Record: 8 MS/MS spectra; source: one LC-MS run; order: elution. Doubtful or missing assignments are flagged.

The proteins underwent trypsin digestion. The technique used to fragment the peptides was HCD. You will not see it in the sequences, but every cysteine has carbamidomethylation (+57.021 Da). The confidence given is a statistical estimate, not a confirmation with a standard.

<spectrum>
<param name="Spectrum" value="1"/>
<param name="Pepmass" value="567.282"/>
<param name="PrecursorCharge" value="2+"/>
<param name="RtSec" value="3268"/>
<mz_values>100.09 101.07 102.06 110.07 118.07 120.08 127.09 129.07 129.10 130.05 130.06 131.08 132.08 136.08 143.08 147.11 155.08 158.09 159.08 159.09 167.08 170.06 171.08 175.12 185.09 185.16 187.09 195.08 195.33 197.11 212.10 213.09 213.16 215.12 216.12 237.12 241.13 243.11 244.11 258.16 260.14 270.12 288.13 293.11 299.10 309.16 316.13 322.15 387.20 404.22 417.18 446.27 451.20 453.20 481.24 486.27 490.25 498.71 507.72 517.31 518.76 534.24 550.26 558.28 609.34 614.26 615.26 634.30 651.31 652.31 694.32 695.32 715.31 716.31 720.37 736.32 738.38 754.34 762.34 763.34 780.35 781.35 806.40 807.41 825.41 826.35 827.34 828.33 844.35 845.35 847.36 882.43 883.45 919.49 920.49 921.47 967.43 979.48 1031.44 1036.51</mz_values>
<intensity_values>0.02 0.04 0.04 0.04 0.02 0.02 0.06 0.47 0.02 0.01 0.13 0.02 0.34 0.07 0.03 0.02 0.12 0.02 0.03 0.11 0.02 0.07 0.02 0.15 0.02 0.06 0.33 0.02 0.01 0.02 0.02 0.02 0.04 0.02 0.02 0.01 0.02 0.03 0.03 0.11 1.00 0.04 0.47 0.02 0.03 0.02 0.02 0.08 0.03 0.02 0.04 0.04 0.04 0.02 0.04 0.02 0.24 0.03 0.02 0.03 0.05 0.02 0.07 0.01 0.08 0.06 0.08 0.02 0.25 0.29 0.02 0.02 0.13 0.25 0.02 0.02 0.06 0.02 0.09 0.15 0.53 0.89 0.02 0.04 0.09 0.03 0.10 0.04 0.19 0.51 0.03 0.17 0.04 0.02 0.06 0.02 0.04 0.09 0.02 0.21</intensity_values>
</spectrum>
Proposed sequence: PGPGSEYSLAR
Certainty: secure
Calculated mass: 1132.5513 Da
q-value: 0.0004
Residues the ladder does not order: S8-A10
Annotated peaks:
y1 175.12
y4 446.27
y5 609.34
y6 738.38
y7 825.41
y8 882.43
y9 979.48
y9²⁺ 490.25
y10 1036.51
y10²⁺ 518.76
b2 155.08
b4 309.16
y1-NH3 158.09
y9-H2O²⁺ 481.24
a2 127.09
p-H2O²⁺ 558.28
Imm-E 102.06
Imm-Y 136.08

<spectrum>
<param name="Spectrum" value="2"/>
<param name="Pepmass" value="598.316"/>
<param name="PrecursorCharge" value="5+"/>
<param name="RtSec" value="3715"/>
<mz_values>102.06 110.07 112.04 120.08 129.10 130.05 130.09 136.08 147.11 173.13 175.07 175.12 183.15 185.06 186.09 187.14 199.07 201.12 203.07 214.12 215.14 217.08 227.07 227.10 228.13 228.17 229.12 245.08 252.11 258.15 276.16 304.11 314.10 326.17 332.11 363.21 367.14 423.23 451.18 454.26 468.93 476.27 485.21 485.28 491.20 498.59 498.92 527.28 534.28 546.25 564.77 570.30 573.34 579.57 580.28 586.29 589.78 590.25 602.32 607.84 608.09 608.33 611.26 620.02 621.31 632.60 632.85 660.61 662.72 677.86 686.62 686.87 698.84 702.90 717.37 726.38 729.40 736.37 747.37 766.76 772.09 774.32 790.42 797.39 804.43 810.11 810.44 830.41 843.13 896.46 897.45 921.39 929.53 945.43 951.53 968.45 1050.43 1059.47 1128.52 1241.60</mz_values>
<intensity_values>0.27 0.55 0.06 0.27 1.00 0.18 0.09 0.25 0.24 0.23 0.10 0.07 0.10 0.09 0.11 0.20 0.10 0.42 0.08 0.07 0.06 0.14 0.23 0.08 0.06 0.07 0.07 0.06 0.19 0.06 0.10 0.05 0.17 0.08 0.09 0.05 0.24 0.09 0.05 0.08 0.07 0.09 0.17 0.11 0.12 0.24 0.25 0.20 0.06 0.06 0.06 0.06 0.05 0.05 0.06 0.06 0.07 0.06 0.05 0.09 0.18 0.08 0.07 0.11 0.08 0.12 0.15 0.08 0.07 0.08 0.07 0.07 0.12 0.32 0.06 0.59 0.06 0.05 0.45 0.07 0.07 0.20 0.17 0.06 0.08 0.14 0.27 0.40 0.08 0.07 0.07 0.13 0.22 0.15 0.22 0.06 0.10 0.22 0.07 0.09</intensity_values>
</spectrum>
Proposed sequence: (ac)-SDSEVNQEAKPEVKPEVKPETHINLK
Certainty: favoured
Annotated peaks:
y1 147.11
y6²⁺ 363.21
y8 951.53
y8²⁺ 476.27
y12²⁺ 702.90
y12³⁺ 468.93
y16²⁺ 929.53
y16³⁺ 620.02
y17³⁺ 662.72
y19³⁺ 729.40
y20³⁺ 772.09
y21³⁺ 810.11
y22³⁺ 843.13
b1 130.05
b2 245.08
b3 332.11
y1-H2O 129.10
y1-NH3 130.09
b2-H2O 227.07
b3-H2O 314.10
a1 102.06
a2 217.08
a3 304.11
internal PEV 326.17
internal KPEV 454.26
Imm-H 110.07
y21³⁺ isotope 810.44

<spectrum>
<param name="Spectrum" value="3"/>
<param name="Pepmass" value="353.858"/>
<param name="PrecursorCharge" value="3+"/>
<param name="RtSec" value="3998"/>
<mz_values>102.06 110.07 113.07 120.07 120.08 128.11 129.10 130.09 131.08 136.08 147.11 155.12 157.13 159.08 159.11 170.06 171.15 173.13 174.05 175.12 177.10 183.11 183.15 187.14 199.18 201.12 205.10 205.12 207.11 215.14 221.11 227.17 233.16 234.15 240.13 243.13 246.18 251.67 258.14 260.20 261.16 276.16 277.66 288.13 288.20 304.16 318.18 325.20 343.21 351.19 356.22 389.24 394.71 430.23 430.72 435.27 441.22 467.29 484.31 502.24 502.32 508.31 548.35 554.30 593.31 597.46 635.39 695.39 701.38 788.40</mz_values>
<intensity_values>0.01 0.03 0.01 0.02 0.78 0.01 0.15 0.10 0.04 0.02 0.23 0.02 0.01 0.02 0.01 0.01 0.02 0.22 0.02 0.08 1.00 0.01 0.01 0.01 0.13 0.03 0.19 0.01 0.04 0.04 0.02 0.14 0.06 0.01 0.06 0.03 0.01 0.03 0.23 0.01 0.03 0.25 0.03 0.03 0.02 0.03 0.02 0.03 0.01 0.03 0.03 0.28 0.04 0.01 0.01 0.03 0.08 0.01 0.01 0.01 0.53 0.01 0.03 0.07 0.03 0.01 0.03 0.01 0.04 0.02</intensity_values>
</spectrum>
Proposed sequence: SLASFLHER
Certainty: probable
Calculated mass: 1058.5509 Da
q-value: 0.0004
Residues the ladder does not order: S1-L2
Annotated peaks:
y1 175.12
y2 304.16
y3 441.22
y3²⁺ 221.11
y4 554.30
y4²⁺ 277.66
y5 701.38
y5²⁺ 351.19
y6 788.40
y6²⁺ 394.71
y7²⁺ 430.23
b2 201.12
b2-H2O 183.11
a2 173.13
Imm-E 102.06
Imm-H 110.07
Imm-F 120.08

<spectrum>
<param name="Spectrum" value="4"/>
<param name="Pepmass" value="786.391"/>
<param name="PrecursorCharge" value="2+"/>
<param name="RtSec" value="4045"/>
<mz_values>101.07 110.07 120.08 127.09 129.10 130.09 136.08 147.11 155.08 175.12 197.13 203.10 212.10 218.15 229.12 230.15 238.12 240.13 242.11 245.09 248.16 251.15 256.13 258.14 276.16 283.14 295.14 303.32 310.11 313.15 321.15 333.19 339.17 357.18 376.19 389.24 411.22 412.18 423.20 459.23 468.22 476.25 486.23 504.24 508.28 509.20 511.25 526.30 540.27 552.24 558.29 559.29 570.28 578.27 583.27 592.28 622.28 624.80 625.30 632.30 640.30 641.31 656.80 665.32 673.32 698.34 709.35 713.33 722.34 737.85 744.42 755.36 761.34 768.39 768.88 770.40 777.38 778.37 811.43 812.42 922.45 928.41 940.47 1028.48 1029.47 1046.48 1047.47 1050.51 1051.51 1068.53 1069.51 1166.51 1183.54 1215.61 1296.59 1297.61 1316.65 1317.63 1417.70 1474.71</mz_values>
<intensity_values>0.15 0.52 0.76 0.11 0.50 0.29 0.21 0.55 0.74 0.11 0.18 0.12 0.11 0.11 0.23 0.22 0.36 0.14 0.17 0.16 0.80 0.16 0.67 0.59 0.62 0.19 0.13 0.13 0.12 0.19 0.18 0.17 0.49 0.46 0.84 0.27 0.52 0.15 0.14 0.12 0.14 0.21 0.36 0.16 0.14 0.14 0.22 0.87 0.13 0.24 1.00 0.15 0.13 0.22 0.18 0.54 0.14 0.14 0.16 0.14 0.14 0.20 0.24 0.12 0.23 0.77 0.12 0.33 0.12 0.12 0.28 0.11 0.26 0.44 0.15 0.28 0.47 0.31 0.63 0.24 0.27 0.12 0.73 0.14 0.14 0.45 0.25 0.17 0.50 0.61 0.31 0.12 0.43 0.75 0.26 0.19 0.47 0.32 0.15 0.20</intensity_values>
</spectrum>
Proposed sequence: PGTTFQELGDHIEK
Certainty: secure
Calculated mass: 1570.7627 Da
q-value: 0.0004
Residues the ladder does not order: none
Annotated peaks:
y1 147.11
y2 276.16
y3 389.24
y4 526.30
y5 641.31
y6 698.34
y7 811.43
y8 940.47
y9 1068.53
y10 1215.61
y11 1316.65
y12 1417.70
y12²⁺ 709.35
y13 1474.71
y13²⁺ 737.85
b2 155.08
b3 256.13
b4 357.18
b5 504.24
b6 632.30
b7 761.34
b10 1046.48
b11 1183.54
b11²⁺ 592.28
b13²⁺ 713.33
y1-H2O 129.10
y1-NH3 130.09
y2-H2O 258.14
y4-H2O 508.28
y8-H2O 922.45
y9-H2O 1050.51
y9-NH3 1051.51
b3-H2O 238.12
b4-H2O 339.17
b5-H2O 486.23
b10-H2O 1028.48
b10-NH3 1029.47
b11-NH3 1166.51
b11-H2O²⁺ 583.27
b12-NH3²⁺ 640.30
a2 127.09
a5 476.25
p-H2O²⁺ 777.38
internal TT 203.10
internal HI 251.15
internal GDH 310.11
internal LGDH 423.20
Imm-Q 101.07
Imm-H 110.07
Imm-F 120.08

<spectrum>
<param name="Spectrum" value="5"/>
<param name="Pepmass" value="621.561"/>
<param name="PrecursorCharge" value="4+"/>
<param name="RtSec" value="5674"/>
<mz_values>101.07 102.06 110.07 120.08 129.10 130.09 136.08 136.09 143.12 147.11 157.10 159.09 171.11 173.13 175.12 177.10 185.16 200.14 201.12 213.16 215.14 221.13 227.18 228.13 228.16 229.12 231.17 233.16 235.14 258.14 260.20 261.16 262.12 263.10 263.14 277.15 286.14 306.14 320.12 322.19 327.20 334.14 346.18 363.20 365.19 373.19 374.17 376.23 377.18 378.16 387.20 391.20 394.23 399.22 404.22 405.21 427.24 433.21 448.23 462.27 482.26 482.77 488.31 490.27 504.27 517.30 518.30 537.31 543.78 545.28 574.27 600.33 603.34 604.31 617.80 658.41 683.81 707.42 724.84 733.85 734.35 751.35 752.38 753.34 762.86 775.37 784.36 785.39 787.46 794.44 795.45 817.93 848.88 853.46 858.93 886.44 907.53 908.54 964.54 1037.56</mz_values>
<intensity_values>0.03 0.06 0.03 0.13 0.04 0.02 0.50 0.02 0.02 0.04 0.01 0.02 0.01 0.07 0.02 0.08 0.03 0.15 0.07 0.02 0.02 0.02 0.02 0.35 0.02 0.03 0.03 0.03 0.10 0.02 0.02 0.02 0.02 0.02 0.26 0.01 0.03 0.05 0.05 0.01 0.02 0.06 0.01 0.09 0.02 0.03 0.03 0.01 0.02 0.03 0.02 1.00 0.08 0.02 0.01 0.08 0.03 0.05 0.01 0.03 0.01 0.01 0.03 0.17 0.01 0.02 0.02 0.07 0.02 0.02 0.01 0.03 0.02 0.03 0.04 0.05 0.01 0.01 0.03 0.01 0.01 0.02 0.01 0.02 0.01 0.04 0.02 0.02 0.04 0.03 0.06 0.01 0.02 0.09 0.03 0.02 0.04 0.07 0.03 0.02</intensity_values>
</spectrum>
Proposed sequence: SLLDHHYRPDMTTEEGLDLLK
Certainty: probable
Calculated mass: 2482.2162 Da
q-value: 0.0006
Residues the ladder does not order: S1-L2, L3-D10, M11-T12, G16-L17, D18-L19
Annotated peaks:
y1 147.11
y2 260.20
y4 488.31
y6 658.41
y7 787.46
y7²⁺ 394.23
b2 201.12
b10²⁺ 617.80
b12²⁺ 733.85
b13²⁺ 784.36
b14²⁺ 848.88
y1-H2O 129.10
y1-NH3 130.09
b12-H2O²⁺ 724.84
b13-H2O²⁺ 775.37
a2 173.13
internal GLD 286.14
internal GLDL 399.22
Imm-E 102.06
Imm-H 110.07
Imm-Y 136.08
b12²⁺ isotope 734.35

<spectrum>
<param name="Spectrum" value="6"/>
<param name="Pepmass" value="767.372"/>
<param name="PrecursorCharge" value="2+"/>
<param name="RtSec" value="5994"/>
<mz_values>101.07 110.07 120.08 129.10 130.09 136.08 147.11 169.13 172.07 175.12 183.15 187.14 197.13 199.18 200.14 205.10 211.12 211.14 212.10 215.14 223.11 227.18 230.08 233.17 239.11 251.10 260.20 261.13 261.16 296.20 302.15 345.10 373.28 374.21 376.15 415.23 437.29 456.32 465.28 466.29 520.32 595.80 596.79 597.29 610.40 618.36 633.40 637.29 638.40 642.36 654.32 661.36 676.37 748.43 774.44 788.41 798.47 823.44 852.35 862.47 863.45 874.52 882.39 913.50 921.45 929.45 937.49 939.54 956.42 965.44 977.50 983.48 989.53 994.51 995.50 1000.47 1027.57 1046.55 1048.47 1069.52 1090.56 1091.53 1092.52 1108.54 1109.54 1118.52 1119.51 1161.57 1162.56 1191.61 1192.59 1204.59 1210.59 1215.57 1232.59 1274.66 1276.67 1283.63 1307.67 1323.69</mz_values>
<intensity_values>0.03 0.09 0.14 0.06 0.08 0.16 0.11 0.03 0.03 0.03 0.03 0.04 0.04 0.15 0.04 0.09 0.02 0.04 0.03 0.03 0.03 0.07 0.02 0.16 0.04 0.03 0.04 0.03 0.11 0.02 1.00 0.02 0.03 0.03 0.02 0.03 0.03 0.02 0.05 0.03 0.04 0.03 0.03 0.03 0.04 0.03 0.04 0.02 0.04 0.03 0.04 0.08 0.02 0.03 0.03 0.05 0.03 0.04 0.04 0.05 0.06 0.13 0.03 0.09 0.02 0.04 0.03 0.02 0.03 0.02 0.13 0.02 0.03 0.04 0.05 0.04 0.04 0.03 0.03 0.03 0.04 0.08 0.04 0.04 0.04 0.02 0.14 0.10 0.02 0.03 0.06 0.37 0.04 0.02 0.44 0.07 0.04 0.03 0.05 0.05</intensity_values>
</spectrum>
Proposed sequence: YSNDDTRPVALPW
Certainty: secure
Calculated mass: 1532.7260 Da
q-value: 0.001
Residues the ladder does not order: Y1-S2, N3-D5, T6-R7, P8-V9
Annotated peaks:
y1 205.10
y2 302.15
y3 415.23
y8 939.54
b2 251.10
b7 852.35
b9 1048.47
b10 1119.51
b11 1232.59
b11-NH3 1215.57
a2 223.11
a11 1204.59
internal NDD 345.10
Imm-Y 136.08

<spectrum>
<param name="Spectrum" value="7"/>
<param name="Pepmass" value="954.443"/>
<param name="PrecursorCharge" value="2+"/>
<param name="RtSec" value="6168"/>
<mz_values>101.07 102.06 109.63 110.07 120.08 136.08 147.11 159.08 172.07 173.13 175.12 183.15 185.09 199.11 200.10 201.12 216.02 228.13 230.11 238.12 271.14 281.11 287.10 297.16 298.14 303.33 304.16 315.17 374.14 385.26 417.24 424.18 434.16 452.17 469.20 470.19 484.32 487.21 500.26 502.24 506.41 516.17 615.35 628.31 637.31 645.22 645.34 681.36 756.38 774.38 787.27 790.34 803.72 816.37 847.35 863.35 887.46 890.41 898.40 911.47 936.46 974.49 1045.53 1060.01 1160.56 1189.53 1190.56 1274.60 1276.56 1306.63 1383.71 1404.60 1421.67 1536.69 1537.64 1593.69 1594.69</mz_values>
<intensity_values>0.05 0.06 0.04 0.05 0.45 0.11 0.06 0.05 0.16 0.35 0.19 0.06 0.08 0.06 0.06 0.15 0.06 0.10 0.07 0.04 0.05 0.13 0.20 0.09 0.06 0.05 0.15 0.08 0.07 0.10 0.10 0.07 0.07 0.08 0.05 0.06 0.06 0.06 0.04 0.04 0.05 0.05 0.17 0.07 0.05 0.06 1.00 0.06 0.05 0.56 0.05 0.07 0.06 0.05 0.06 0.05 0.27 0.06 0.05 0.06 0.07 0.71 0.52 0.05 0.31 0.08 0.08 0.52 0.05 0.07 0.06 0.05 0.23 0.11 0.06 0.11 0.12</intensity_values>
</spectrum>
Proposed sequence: SLNGDFNDASIEPMLER
Certainty: secure
Calculated mass: 1906.8731 Da
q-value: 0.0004
Residues the ladder does not order: S1-L2, P13-M14
Annotated peaks:
y1 175.12
y2 304.16
y3 417.24
y5 645.34
y6 774.38
y7 887.46
y8 974.49
y9 1045.53
y10 1160.56
y11 1274.60
y12 1421.67
y13 1536.69
b2 201.12
b3 315.17
b5 487.21
b8 863.35
y5-NH3 628.31
y6-H2O 756.38
b3-H2O 297.16
b3-NH3 298.14
b5-H2O 469.20
b5-NH3 470.19
a2 173.13
internal AS 159.08
internal NG 172.07
internal LN 228.13
internal NGD 287.10
internal NGDF 434.16
Imm-E 102.06
Imm-F 120.08

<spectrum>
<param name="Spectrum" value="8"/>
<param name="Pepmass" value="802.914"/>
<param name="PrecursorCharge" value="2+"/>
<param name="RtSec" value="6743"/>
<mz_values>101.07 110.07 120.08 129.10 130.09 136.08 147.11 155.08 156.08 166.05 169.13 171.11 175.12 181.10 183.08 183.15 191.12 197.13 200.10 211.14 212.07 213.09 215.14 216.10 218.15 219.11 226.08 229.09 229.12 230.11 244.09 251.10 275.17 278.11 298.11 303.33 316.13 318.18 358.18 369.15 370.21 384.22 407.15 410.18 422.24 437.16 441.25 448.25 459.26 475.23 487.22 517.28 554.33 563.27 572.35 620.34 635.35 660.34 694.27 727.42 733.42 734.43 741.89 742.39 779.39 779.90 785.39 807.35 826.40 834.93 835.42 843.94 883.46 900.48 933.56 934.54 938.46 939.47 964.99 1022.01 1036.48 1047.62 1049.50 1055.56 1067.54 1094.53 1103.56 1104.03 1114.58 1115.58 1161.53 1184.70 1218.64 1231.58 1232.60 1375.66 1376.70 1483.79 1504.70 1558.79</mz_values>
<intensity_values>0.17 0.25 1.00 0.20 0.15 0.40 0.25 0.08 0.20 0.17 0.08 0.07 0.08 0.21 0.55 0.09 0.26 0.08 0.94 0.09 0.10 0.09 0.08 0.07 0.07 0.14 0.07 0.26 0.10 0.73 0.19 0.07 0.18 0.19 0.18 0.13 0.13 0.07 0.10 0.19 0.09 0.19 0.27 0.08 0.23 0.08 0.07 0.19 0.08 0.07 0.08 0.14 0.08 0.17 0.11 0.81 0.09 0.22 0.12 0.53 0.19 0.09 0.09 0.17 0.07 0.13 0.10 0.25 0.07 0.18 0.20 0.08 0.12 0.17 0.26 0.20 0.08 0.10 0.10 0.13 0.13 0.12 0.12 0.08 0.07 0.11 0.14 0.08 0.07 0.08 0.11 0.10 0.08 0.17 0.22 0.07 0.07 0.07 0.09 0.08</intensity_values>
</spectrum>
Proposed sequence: NNSAYNTIPIFTLH
Certainty: favoured
Annotated peaks:
y1 156.08
y3 370.21
y4 517.28
y6 727.42
y10 1218.64
b2 229.09
b3 316.13
b2-NH3 212.07
b3-H2O 298.11
b4-H2O 369.15
internal PIFT 459.26
internal PIFTL 572.35
Imm-H 110.07
Imm-F 120.08
Imm-Y 136.08